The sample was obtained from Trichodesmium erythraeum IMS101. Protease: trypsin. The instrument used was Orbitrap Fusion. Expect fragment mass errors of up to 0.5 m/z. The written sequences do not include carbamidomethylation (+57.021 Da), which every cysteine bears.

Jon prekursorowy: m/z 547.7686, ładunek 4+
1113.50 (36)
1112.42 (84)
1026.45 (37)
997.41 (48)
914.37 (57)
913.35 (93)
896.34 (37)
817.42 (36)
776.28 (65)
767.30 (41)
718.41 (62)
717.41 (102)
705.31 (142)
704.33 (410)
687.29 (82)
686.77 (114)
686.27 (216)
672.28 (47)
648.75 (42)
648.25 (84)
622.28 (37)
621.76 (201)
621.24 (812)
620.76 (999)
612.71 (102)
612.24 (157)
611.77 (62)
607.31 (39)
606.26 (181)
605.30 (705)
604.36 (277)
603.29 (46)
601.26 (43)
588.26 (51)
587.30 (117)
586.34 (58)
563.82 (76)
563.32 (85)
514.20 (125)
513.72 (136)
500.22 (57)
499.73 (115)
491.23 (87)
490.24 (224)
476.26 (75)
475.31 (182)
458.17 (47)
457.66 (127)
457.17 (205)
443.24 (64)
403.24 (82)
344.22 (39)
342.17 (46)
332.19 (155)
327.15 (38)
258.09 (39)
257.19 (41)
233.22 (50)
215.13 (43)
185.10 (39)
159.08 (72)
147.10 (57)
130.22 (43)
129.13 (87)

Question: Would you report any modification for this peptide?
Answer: None to report.

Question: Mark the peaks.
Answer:
y1-H2O	129.13
y1	147.10
y2-H2O	257.19
b3-H2O	327.15
y3	332.19
y4	403.24
b8++	457.66
y5	490.24
y5 iso1	491.23
b9++	513.72
b10++	563.32
y6-H2O	587.30
y6	605.30
y6 iso1	606.26
b11-H2O++	611.77
b11++	620.76
b12++	686.77
y7	704.33
y7 iso1	705.31
b7	776.28
y8	817.42
b8-NH3	896.34
b8	913.35
b8 iso1	914.37
b9	1026.45

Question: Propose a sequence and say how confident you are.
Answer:
1) KDTETSNHLVDMIVDSAGQK (prob. 0.99)

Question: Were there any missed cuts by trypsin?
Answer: Count: 1. Location: after K1.

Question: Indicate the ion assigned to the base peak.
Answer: The annotation at m/z 620.76 is b11++, which stands for the first 11 residues (KDTETSNHLVD), charge 2+.